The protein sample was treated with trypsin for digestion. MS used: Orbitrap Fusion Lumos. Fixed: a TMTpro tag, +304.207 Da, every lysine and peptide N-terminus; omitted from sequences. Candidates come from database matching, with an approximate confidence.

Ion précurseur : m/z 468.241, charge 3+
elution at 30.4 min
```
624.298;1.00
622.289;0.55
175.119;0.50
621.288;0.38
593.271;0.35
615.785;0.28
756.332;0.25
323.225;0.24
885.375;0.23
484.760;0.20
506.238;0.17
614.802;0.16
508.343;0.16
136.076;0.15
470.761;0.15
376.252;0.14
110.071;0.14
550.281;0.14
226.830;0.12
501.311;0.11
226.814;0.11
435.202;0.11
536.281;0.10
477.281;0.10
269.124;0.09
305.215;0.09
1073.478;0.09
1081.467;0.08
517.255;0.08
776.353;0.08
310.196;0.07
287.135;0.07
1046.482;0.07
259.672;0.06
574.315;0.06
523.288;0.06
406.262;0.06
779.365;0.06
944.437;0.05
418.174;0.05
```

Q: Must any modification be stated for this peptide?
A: None to report.

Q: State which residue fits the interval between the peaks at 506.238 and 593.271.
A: The distance between the peaks is 87.033, which fits the residue mass of serine (S), 87.032.

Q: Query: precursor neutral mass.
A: Evaluating 3 × (m/z − 1.00728) gives 1401.701 Da.

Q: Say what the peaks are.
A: 136.076 Y immonium, 175.119 y1, 259.672 b2 2+, 287.135 y2-NH3, 305.215 whole tag, 418.174 y3-NH3, 435.202 y3, 484.760 b6 2+, 501.311 b2-NH3, 506.238 y4, 550.281 b7 2+, 593.271 y5, 614.802 b8 2+, 756.332 y6, 885.375 y7

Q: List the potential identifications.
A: GREYSAMER
Conf.: 0.99

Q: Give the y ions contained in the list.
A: y1, y3, y4, y5, y6 and y7.